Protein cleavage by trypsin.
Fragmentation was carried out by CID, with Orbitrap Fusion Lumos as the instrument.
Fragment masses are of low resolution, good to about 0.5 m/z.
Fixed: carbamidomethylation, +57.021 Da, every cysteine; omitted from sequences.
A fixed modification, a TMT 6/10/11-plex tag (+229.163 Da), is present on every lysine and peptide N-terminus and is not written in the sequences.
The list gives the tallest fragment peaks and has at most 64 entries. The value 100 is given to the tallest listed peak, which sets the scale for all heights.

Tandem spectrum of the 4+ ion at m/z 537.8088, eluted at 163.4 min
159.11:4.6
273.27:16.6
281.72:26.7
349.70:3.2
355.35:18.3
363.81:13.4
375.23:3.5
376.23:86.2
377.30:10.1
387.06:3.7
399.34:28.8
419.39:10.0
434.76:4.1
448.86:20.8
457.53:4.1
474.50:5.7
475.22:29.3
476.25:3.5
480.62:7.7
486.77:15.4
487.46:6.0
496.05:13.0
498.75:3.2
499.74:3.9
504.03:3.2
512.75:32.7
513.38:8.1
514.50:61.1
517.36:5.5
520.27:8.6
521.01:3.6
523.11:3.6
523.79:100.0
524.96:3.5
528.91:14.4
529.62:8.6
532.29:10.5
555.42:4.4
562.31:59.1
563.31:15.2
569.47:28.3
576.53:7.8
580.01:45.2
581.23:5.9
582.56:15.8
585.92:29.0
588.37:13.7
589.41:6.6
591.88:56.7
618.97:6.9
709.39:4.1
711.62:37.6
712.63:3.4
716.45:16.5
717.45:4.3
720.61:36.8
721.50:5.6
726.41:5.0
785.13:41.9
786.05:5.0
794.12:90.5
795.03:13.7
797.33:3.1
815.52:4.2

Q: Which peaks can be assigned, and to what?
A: y1 (376.23) | y2 (562.31) | y2^2 (281.72) | y3 (709.39) | y3^2 (355.35) | y6^2 (496.05) | b8^2 (580.01) | b9^3 (419.39) | b11^2 (720.61) | b12^2 (794.12) | b13^3 (591.88) | b7-H2O^2 (514.50) | b11-H2O^2 (711.62) | b7^2 or y11^3 (523.79) | imm W (159.11) | y1 isotope (377.30)

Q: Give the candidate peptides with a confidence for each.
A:
- THLPVHMLPPSFWK (confidence 0.95)

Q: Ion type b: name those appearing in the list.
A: b8, b9, b11, b12 and b13.

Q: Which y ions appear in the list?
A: y1, y2, y3 and y6.

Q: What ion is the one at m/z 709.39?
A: m/z 709.39 is labelled y3, which refers to the last 3 residues (FWK), charge 1+.